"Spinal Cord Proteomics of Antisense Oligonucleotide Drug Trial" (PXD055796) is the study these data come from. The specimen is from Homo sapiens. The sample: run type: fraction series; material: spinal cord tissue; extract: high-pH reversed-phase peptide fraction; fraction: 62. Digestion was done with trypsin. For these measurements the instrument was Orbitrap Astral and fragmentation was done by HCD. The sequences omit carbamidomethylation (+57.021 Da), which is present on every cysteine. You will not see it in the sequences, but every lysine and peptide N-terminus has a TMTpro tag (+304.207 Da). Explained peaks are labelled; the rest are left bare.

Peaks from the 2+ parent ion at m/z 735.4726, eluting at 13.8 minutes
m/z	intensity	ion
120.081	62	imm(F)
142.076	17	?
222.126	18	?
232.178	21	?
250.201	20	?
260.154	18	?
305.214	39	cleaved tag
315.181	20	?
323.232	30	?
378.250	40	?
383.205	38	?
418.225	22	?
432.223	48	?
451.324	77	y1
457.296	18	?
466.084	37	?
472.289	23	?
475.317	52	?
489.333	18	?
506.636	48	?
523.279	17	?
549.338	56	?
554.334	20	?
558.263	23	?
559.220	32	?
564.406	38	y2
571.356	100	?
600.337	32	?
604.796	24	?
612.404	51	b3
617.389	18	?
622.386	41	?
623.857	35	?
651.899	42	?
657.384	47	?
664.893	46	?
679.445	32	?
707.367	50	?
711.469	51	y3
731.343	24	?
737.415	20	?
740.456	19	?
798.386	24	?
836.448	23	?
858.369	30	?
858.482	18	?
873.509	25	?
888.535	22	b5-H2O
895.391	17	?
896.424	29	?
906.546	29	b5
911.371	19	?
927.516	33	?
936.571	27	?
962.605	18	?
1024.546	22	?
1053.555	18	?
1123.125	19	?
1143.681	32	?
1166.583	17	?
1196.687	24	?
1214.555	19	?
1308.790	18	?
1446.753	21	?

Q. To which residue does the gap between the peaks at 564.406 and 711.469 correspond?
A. Peak-to-peak difference 147.063; matches phenylalanine (F), residue mass 147.068.

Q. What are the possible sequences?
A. PPLFFLK, probable

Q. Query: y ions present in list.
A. y1, y2 and y3.

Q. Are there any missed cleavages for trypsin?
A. Zero missed sites.

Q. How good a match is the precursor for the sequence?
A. Taking 735.4724 as the calculated m/z, the error equals +0.2 ppm.

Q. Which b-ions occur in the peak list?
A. b3 and b5.